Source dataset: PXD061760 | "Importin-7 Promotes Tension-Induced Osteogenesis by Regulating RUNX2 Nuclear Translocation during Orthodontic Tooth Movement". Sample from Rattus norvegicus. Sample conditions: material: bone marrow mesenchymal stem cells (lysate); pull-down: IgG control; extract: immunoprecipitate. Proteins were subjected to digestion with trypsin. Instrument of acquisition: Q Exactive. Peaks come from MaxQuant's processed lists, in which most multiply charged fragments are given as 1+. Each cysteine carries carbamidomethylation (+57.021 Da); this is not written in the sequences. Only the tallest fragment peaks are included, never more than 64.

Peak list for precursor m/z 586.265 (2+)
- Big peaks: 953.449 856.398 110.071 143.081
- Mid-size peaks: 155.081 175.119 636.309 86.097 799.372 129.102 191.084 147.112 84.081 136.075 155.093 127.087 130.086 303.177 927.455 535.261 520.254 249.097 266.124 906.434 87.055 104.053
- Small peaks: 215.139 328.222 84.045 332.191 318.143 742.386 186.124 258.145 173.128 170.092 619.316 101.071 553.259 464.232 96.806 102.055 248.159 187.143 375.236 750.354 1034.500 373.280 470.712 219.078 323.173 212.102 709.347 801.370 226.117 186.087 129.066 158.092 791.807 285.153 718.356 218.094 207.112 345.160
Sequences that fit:
  SMPGYTCSIR	99%
Formula: C48H78N14O16S2
Calculated monoisotopic mass: 1170.5162 Da
Intensity explained: 47%
Species: Rattus norvegicus
Termini: one end was not made by the enzyme
Ion assignments:
| m/z | ion |
|---|---|
| 86.097 | immonium L/I |
| 104.053 | immonium M |
| 127.087 | int. PG-CO |
| 136.075 | immonium Y |
| 155.081 | int. PG |
| 158.092 | y1-NH3 |
| 175.119 | y1 |
| 191.084 | a2 |
| 219.078 | b2 |
| 318.143 | int. PGY |
| 375.236 | y3 |
| 535.261 | y4 |
| 636.309 | y5 |
| 799.372 | y6 |
| 856.398 | y7 |
| 953.449 | y8 |